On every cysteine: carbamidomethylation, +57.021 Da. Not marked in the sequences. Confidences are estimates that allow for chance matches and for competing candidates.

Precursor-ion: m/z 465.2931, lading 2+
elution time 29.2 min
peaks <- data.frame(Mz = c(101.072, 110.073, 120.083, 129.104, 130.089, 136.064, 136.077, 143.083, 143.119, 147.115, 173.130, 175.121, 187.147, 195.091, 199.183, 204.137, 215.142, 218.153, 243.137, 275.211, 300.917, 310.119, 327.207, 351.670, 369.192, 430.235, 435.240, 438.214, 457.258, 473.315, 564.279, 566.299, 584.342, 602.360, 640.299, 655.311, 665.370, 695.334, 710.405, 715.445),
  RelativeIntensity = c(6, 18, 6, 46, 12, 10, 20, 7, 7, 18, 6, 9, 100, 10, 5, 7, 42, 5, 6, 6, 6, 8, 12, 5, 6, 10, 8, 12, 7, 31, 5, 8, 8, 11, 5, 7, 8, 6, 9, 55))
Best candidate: TLLEPTKK
Est. probability: 99%
PTMs: none; Molecular formula: C42H76N10O13; Calculated monoisotopic mass: 928.5593 Da; Precursor error: +13.2 ppm; Backbone bonds with an ion: 5 of 7; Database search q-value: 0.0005; Protein match: Large ribosomal subunit protein uL2 (rplB, A0AAW9JSH4); Position in protein: 32-39; Neutral mass: 928.572 Da; Order taken from the database: T1-L2, P5-T6
Fragment annotation:
129.104	y1-H2O
130.089	y1-NH3
147.115	y1
187.147	a2
215.142	b2
243.137	internal LE
275.211	y2
327.207	internal PTK
473.315	y4
584.342	y5-H2O
602.360	y5
715.445	y6

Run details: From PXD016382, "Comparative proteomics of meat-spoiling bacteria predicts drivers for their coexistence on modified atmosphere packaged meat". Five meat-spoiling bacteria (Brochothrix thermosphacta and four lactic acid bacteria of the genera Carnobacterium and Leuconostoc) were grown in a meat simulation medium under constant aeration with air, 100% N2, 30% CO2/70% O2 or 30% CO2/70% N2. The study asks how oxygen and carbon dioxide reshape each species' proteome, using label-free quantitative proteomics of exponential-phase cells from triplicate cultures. Sample conditions: material: bacterial cells; medium: meat simulation medium; time: exponential growth phase. The peptides result from digestion with trypsin. Precursors were fragmented using HCD; instrument: Q Exactive HF-X.